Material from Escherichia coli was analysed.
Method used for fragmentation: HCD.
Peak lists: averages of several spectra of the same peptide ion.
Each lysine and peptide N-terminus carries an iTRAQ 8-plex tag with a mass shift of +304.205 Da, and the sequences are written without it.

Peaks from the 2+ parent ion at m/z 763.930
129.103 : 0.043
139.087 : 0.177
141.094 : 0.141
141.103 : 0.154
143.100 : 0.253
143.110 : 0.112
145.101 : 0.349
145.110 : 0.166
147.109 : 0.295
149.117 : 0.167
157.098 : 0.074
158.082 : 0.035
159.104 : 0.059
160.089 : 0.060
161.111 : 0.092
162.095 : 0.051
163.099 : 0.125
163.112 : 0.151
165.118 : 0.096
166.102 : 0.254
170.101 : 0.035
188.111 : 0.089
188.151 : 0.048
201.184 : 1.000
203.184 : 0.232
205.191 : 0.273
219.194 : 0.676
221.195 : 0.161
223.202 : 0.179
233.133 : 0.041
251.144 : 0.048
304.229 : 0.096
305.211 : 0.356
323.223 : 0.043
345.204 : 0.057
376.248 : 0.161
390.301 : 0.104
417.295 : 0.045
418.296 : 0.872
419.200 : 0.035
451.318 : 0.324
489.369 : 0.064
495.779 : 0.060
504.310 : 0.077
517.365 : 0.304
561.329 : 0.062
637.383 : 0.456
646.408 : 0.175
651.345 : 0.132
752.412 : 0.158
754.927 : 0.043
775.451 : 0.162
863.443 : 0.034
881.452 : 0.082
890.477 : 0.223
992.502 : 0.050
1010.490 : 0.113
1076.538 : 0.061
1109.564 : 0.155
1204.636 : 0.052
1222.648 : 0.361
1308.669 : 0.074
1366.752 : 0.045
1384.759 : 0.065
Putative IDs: {"IVEEN[Deamidated]GEK": 0.99}
Formula: C52[13C]14H111N15[15N]2O23 | Backbone bonds with an ion: 6 of 7 | Source protein: GMP reductase (guaC, P60560) | Location: 255-262 | Species: Escherichia coli | Order taken from the database: G6-E7
Marked peaks: 305.21 = tag ion; 390.30 = a1; 418.30 = b1; 451.32 = y1; 489.37 = a2; 517.37 = b2; 637.38 = y3; 646.41 = b3; 752.41 = y4; 754.93 = parent-18^2; 775.45 = b4; 863.44 = y5-18; 881.45 = y5; 890.48 = b5; 1010.49 = y6; 1076.54 = b7; 1109.56 = y7